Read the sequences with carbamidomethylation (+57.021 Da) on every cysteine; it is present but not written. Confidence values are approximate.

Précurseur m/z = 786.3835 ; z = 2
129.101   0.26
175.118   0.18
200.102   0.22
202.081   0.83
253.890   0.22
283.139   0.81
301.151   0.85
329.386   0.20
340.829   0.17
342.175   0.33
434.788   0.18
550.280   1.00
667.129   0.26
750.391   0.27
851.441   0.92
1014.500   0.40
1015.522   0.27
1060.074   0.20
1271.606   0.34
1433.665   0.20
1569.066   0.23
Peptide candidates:
1. NSVEQYTSIGGTSTK, probability 0.90
Modified residues: none
Monoisotopic mass: 1570.7475 Da
Intensity explained: 68%
Cleavages seen: 6 of 14
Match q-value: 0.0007
Annotated peaks:
550.280,y6
851.441,y9
301.151,b3
202.081,b2
283.139,b3-H2O
1014.500,y10
1271.606,y12
750.391,y8
129.101,y1-H2O

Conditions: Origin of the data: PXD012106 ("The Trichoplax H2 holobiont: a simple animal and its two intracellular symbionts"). The sample is from Trichoplax sp. H2. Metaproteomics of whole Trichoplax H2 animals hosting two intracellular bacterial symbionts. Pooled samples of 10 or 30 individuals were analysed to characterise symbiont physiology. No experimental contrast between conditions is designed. Proteolysis: trypsin. Recorded with HCD fragmentation (instrument: Q Exactive).